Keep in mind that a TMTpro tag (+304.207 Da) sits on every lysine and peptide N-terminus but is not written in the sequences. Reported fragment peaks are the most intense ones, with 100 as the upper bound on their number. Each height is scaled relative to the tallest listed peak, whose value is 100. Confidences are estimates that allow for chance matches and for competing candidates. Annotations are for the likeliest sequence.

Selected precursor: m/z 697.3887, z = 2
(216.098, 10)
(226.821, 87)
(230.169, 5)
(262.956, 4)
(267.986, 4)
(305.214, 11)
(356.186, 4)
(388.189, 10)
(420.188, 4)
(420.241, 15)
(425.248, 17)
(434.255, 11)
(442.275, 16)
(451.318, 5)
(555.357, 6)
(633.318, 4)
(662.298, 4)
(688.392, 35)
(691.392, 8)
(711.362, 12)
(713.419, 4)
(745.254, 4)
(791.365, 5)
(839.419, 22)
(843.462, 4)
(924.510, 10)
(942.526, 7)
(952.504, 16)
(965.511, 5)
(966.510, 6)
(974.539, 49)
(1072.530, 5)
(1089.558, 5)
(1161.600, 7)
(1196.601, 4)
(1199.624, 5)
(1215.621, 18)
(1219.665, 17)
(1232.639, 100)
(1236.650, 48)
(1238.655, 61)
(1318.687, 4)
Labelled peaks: 442.28: y4, 555.36: y5, 974.54: y8, 420.24: b1, 711.36: b3, 839.42: b4, 952.50: b5, 1219.67: b8, 425.25: y4-NH3, 1089.56: b7-NH3, 924.51: a5, 688.39: prec-H2O++, 420.19: internal YQQ, 305.21: tag ion
Sequence: DYQQLPGLR
ID confidence: 95%
Lower-ranked matches: n/a
Formula: C56[13C]7H101N15[15N]2O18 | Backbone bonds with an ion: 5 of 8 | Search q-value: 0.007

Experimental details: Cleavage enzyme: trypsin. MS used: Orbitrap Fusion Lumos.